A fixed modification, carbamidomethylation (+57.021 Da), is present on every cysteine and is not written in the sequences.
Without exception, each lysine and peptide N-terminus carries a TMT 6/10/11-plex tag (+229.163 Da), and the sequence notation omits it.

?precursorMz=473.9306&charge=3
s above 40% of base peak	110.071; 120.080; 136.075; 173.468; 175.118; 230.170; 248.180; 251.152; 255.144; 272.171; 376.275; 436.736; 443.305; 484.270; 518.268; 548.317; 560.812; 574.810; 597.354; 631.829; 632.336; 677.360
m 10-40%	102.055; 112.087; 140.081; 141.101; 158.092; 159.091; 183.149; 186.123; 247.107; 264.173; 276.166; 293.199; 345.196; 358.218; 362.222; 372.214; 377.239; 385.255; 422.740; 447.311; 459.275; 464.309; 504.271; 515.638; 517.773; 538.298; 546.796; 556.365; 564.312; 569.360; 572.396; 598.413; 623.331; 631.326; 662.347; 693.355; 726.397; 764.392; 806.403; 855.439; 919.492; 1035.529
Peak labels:
- y1, 175.118
- y2, 272.171
- y3, 385.255
- y4, 548.317
- y5, 677.360
- y6, 806.403
- y7, 919.492
- y8^2+, 538.298
- b1, 345.196
- b2^2+, 251.152
- b4^2+, 372.214
- b5^2+, 436.736
- b6, 1035.529
- b6^2+, 518.268
- b7^2+, 574.810
- b8^2+, 623.331
- y1-NH3, 158.092
- y2-NH3, 255.144
- b2-NH3, 484.270
- b3-NH3, 597.354
- b4-NH3, 726.397
- b5-NH3, 855.439
- Imm-E, 102.055
- Imm-R-NH3, 112.087
- Imm-Y, 136.075
- whole tag, 230.170
Matches:
1. DRLEEYLPR	confident
PTMs: only the fixed ones
Monoisotopic mass: 1418.7721 Da
Mass error: -1.5 ppm
Share of listed intensity explained: 54%
Bond coverage: 8 of 8
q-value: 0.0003
Organism: Chaetomium thermophilum

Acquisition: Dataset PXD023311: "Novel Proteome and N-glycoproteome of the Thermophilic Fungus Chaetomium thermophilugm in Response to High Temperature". The analysed material came from Thermochaetoides thermophila. The sample: strain: CGMCC 3.17990; material: mycelium; medium: CCM medium; time: 3 days growth; temperature: 30, 50 and 55 °C mixed in one TMT set; fraction: 17. Digestion: trypsin. The fragmentation method was HCD, and the measurements were made on Q Exactive Plus.